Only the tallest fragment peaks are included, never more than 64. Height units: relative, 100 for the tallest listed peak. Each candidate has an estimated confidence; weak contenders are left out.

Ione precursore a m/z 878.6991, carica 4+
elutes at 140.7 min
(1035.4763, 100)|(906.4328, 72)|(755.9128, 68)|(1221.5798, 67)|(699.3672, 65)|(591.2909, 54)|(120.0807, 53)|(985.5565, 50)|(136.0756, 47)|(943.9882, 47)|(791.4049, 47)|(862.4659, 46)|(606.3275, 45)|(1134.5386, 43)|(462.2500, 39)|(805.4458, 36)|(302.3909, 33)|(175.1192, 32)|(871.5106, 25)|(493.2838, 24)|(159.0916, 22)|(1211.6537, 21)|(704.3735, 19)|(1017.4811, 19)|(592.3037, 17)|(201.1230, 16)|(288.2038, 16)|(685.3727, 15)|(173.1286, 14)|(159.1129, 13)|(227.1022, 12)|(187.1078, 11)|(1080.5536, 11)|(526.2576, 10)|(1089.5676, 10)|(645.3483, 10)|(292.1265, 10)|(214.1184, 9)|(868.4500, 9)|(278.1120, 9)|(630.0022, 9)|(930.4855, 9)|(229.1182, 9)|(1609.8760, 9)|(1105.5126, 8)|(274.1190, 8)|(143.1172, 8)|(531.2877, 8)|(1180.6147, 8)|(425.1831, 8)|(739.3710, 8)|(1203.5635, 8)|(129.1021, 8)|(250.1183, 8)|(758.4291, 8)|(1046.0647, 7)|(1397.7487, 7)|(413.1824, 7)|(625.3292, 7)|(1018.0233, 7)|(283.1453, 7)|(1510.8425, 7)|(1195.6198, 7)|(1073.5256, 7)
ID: AVVHTHLLNPEWLVNYFGSLSVEDSLEC(pam)LR
Assignment confidence: highly likely
Mods: propionamide on C28
Chemical formula: C159H243N41O47S
Monoisotopic mass: 3510.7606 Da
Precursor mass error: +1.9 ppm
Backbone bonds with an ion: 21 of 29
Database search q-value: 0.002
Observed mass: 3510.767 Da
Ions assigned:
(1035.4763, 100) "y8"|(906.4328, 72) "y7"|(755.9128, 68) "b13(2+)"|(1221.5798, 67) "y10"|(699.3672, 65) "b12(2+)"|(591.2909, 54) "y4"|(120.0807, 53) "imm(F)"|(985.5565, 50) "b9"|(136.0756, 47) "imm(Y)"|(943.9882, 47) "b16(2+)"|(791.4049, 47) "y6"|(862.4659, 46) "b15(2+)"|(606.3275, 45) "b11(2+)"|(1134.5386, 43) "y9"|(462.2500, 39) "y3"|(805.4458, 36) "b14(2+)"|(302.3909, 33) "?"|(175.1192, 32) "y1"|(871.5106, 25) "b8"|(493.2838, 24) "b9(2+)"|(159.0916, 22) "imm(W)"|(1211.6537, 21) "b11"|(704.3735, 19) "y5"|(1017.4811, 19) "?"|(592.3037, 17) "y4 M+1"|(201.1230, 16) "SL internal"|(288.2038, 16) "y2"|(685.3727, 15) "?"|(173.1286, 14) "SL-CO internal"|(159.1129, 13) "SV-CO internal"|(227.1022, 12) "PE internal"|(187.1078, 11) "SV internal"|(1080.5536, 11) "b19-H2O(2+)"|(526.2576, 10) "PEWL internal"|(1089.5676, 10) "b19(2+)"|(645.3483, 10) "b6"|(292.1265, 10) "FGS internal"|(214.1184, 9) "VN internal"|(868.4500, 9) "?"|(278.1120, 9) "NY internal"|(630.0022, 9) "?"|(930.4855, 9) "?"|(229.1182, 9) "VE internal"|(1609.8760, 9) "b14"|(1105.5126, 8) "?"|(274.1190, 8) "FGS-H2O internal"|(143.1172, 8) "a2"|(531.2877, 8) "?"|(1180.6147, 8) "b21-H2O(2+)"|(425.1831, 8) "NYF internal"|(739.3710, 8) "PEWLVN internal"|(1203.5635, 8) "y10-H2O"|(129.1021, 8) "?"|(250.1183, 8) "NY-CO internal"|(758.4291, 8) "b7"|(1046.0647, 7) "?"|(1397.7487, 7) "b12"|(413.1824, 7) "PEW internal"|(625.3292, 7) "PEWLV internal"|(1018.0233, 7) "?"|(283.1453, 7) "?"|(1510.8425, 7) "?"|(1195.6198, 7) "?"|(1073.5256, 7) "?"

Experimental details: The study's record names Mus musculus and Rattus norvegicus. Sample details: material: brain membrane fraction; treatment: none (input membranes); method: Q Exactive HF-X, HCD top25. The digesting enzyme was trypsin. Fragmentation was done with HCD.